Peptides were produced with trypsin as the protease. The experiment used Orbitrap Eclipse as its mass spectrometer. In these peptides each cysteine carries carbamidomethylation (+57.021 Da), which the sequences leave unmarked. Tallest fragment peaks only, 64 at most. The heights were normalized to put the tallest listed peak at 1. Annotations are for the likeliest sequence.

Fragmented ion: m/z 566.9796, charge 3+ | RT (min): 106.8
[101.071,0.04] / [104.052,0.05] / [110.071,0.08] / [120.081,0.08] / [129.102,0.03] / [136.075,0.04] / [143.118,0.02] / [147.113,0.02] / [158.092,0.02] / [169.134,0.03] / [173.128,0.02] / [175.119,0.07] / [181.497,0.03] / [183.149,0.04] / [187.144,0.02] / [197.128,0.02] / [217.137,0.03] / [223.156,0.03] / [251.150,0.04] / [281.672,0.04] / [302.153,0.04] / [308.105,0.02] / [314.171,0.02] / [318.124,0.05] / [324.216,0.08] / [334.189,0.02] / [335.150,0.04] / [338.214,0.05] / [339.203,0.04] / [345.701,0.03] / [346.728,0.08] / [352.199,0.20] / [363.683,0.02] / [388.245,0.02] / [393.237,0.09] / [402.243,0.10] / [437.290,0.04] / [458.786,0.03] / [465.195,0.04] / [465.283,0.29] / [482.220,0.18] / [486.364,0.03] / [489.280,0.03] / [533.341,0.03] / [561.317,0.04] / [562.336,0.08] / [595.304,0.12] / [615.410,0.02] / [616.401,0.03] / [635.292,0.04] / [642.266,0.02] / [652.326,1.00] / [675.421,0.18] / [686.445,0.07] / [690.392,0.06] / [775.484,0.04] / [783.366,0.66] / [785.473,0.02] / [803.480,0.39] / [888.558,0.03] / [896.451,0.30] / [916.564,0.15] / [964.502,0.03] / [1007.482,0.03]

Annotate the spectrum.
y1 +R 175.119
y2 +C 335.150
y3 +F 482.220
y4 +L 595.304
y5 +G 652.326
y6 +M 783.366
y7 +I 896.451
b3 +TLH 352.199
b4 +L 465.283
b5 +P 562.336
b5²⁺ 281.672
b6 +L 675.421
b6²⁺ 338.214
b7 +Q 803.480
b7²⁺ 402.243
b8 +I 916.564
b8²⁺ 458.786
y1-NH3 158.092
y2-NH3 318.124
y3-NH3 465.195
y8-NH3 1007.482
b2-H2O 197.128
b3-H2O 334.189
b7-H2O 785.473
b7-H2O²⁺ 393.237
a2 187.144
a4 437.290
a7 775.484
int. LH-CO 223.156
int. LH 251.150
int. IMG 302.153
int. FC 308.105
int. PLQ 339.203
immonium Q 101.071
immonium M 104.052
immonium H 110.071
immonium F 120.081

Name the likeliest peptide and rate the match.
1. TLHLPLQIMGLFCR, 99%

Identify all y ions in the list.
y1, y2, y3, y4, y5, y6 and y7.